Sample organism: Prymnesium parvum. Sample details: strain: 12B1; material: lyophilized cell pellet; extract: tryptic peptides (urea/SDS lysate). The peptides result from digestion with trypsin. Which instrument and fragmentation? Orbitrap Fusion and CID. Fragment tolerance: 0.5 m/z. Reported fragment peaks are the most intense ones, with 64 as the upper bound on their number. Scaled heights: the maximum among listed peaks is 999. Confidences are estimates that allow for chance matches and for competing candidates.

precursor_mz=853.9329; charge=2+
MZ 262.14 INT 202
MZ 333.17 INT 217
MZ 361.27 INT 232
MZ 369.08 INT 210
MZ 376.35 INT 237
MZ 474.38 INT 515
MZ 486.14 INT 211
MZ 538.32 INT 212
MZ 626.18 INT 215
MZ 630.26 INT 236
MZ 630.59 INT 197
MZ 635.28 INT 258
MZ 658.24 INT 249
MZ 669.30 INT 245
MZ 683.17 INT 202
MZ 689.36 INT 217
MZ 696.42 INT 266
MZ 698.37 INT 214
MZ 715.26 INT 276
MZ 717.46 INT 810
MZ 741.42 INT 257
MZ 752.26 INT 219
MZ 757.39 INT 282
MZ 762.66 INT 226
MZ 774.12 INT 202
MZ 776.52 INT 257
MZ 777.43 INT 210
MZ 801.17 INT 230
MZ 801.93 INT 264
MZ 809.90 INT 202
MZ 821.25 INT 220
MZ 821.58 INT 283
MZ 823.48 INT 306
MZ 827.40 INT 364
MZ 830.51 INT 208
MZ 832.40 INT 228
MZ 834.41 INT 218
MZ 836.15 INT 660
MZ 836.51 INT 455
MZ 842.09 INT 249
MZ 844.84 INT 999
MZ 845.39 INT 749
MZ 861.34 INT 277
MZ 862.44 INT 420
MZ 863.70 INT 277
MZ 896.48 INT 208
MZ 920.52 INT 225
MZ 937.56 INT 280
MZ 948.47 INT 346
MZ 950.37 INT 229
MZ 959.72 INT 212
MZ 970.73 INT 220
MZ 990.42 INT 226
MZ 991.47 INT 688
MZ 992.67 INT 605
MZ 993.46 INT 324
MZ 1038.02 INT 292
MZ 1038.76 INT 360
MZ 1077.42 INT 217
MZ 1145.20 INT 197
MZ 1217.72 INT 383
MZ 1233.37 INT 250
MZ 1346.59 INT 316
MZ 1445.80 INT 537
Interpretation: GGFVESGNELSGVLVSR
Probability: 99%
PTMs: none
Molecular formula: C73H119N21O26
Calculated monoisotopic mass: 1705.8635 Da
Share of listed intensity explained: 26%
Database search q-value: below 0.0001
From protein: Fatty acid desaturase domain-containing protein (AB1Y20_010550, A0AB34IPU4)
Organism: Prymnesium parvum
Measured neutral mass: 1705.851 Da
Ions assigned:
474.38 y4
717.46 y7
830.51 y8
959.72 y9
1217.72 y12
1346.59 y13
1445.80 y14
990.42 b10
1077.42 b11
333.17 a4
262.14 y2 or b3
361.27 y3 or b4
844.84 precursor-H2O++